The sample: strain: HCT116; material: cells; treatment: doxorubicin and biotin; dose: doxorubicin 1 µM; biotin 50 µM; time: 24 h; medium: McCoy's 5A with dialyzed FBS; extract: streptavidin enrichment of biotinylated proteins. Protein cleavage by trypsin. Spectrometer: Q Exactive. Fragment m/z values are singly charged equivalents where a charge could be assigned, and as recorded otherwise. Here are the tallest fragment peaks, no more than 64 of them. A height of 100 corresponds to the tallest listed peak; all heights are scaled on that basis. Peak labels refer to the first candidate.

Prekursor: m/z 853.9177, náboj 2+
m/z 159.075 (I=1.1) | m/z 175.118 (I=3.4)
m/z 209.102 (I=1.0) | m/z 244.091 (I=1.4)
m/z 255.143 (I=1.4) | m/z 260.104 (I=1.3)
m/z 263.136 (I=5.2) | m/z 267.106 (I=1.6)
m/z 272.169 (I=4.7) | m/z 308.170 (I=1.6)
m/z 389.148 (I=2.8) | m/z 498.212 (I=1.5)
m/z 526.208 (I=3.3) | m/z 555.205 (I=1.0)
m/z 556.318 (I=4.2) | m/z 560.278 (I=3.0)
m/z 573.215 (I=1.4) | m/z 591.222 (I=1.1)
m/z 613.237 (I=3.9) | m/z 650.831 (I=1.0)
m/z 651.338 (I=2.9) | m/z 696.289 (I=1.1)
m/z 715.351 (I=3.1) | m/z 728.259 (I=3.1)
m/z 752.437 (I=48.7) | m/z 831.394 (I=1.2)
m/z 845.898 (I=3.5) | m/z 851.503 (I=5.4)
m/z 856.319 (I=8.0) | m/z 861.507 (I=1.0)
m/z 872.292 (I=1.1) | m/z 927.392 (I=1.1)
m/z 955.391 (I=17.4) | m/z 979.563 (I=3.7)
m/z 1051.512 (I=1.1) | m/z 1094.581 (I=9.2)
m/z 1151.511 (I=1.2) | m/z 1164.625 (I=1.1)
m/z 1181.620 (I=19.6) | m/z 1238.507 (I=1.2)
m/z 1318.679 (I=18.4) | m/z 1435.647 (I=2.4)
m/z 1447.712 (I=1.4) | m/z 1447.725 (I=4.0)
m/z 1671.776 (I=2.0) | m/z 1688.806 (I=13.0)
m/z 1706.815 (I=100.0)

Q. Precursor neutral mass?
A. 1705.821 Da [(m/z − 1.00728) × 2].

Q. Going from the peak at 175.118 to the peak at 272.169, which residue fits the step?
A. The gap equals 97.051 and corresponds to proline (P), which has a residue mass of 97.053.

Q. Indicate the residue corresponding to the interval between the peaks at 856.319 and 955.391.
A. The distance between the peaks is 99.072, which fits the residue mass of valine (V), 99.068.

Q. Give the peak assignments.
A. 175.118 = y1 | 244.091 = internal DQ | 255.143 = y2-NH3 | 260.104 = b2 | 267.106 = internal EH | 272.169 = y2 | 389.148 = b3 | 498.212 = a4 | 526.208 = b4 | 556.318 = y5 | 613.237 = b5 | 650.831 = y12-H2O²⁺ | 651.338 = y12-NH3²⁺ | 715.351 = y13-H2O²⁺ | 728.259 = b6 | 752.437 = y7 | 851.503 = y8 | 856.319 = b7 | 927.392 = a8 | 955.391 = b8 | 979.563 = y9 | 1094.581 = y10 | 1151.511 = b10 | 1181.620 = y11 | 1318.679 = y12 | 1435.647 = b13 | 1447.725 = y13 | 1706.815 = prec

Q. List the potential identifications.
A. MQEHSDQVPVGNIPR, near certain, 99%

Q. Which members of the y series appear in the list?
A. y1, y2, y5, y7, y8, y9, y10, y11, y12 and y13.

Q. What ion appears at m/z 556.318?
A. The peak at m/z 556.318 is y5: the last 5 residues (GNIPR), charge 1+.